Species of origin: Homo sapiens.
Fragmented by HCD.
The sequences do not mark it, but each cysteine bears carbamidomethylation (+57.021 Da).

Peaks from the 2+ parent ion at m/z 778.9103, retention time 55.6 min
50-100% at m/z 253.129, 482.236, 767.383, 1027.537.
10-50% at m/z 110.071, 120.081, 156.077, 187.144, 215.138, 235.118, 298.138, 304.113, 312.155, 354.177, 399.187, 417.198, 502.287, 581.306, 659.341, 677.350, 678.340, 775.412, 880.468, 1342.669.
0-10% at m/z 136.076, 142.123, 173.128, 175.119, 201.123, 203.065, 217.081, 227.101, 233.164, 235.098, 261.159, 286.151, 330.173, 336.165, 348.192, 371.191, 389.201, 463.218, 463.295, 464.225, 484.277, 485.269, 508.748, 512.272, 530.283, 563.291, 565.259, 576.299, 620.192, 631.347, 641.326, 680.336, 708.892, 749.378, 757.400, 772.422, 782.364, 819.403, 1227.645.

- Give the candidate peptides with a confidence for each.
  {"LTDSLFLWVGATPH": "99%"}

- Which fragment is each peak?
  Imm-H at 110.07; Imm-F at 120.08; y1 at 156.08; internal SL-CO at 173.13; a2 at 187.14; internal SL at 201.12; internal DS at 203.07; b2 at 215.14; internal TD at 217.08; internal LF-CO at 233.16; y2-H2O at 235.12; y2 at 253.13; internal LF at 261.16; internal TDS at 304.11; b3-H2O at 312.16; y3-H2O at 336.17; internal SLF at 348.19; y3 at 354.18; a4 at 389.20; b4-H2O at 399.19; b4 at 417.20; internal DSLF at 463.22; y5-H2O at 464.23; y5 at 482.24; a5 at 502.29; b5-H2O at 512.27; b5 at 530.28; y6-H2O at 563.29; y6 at 581.31; b6-H2O at 659.34; b6 at 677.35; y7-H2O at 749.38; y7 at 767.38; b7-H2O at 772.42; y8 at 880.47; y9 at 1027.54; y11 at 1227.65; y12 at 1342.67

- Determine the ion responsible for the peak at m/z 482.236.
  Peak m/z 482.236 -> y5: the last 5 residues (GATPH), charge 1+.

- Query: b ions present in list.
  b2, b4, b5 and b6.

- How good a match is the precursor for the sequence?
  +1.6 ppm, based on a calculated m/z of 778.9090.

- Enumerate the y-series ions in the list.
  y1, y2, y3, y5, y6, y7, y8, y9, y11 and y12.